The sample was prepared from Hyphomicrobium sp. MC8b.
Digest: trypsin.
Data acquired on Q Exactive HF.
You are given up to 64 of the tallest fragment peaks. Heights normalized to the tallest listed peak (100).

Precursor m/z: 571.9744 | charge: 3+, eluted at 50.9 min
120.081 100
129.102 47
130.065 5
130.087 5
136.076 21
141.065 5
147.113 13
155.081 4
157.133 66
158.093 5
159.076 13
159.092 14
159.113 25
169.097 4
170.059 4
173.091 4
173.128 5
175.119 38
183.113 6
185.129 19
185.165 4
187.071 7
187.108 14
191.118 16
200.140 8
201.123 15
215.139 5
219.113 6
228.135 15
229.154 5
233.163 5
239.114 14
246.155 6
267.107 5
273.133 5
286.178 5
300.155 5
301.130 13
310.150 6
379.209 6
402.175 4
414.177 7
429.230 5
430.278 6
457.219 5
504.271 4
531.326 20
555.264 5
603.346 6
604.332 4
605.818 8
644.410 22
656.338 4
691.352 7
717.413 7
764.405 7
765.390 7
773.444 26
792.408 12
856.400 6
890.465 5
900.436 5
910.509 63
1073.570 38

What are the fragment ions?
immonium F	120.081
a2	157.133
y8	910.509
y9	1073.570
y1	175.119
y7	773.444
y6	644.410
immonium Y	136.076
y5	531.326
b2	185.129
internal-FA-CO	191.118
internal-TH	239.114
internal-HY	301.130
y10^2	605.818
y13^2	765.390
internal-ATH	310.150
y2	246.155
internal-FA	219.113
y4	430.278
internal-HY-CO	273.133
internal-FATH	457.219
y1-NH3	158.093
internal-LTA	286.178
internal-LT	215.139
internal-HE	267.107
y11^2	656.338
internal-THY	402.175
internal-AT-H2O	155.081
internal-AT	173.091

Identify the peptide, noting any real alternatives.
ALFATHYHELTALAR
Confidence: 99%

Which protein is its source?
DNA mismatch repair protein MutS (mutS, A0A1I7NTT4, Hyphomicrobium facile), residues 797 to 811; it is shared, with other genes numbering 1.

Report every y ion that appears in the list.
y1, y2, y4, y5, y6, y7, y8, y9, y10, y11 and y13.